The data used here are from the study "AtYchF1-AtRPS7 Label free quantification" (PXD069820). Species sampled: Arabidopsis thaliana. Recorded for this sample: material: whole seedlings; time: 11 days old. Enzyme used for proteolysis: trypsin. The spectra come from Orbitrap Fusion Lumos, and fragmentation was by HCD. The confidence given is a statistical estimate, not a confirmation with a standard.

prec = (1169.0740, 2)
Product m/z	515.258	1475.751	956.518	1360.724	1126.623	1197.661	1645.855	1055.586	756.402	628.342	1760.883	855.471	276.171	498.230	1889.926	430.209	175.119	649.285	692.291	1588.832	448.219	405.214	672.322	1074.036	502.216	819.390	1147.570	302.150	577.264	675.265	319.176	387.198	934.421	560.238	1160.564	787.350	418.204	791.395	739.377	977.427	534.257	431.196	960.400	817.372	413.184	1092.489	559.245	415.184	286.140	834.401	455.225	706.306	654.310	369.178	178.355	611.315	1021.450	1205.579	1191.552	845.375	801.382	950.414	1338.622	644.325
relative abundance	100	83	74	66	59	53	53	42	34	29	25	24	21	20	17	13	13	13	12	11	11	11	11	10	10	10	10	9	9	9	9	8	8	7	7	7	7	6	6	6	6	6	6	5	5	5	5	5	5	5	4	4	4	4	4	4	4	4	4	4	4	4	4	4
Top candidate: (+43.01)-FKEEDGIDYAAVTVQLPGGER (confidence 0.80); else FK(+43.01)EEDGIDYAAVTVQLPGGER (confidence 0.10)
Ion assignments for the leading candidate: 515.258 [y5]; 1475.751 [y14]; 956.518 [y9]; 1360.724 [y13]; 1126.623 [y11]; 1197.661 [y12]; 1645.855 [y16]; 1055.586 [y10]; 756.402 [y7]; 628.342 [y6]; 1760.883 [y17]; 855.471 [y8]; 498.230 [y5-NH3]; 1889.926 [y18]; 430.209 [b3-H2O]; 175.119 [y1]; 692.291 [b5]; 1588.832 [y15]; 448.219 [b3]; 405.214 [internal-YAAV]; 1074.036 [y20^2]; 502.216 [internal-KEED]; 302.150 [b2-NH3]; 577.264 [b4]; 675.265 [b5-NH3]; 319.176 [b2]; 560.238 [b4-NH3]; 1160.564 [prec-NH3^2]; 418.204 [y4]; 739.377 [y7-NH3]; 977.427 [b8]; 431.196 [b3-NH3]; 960.400 [b8-NH3]; 415.184 [internal-EDGI]; 286.140 [internal-DGI]; 611.315 [y6-NH3]; 845.375 [b7-NH3]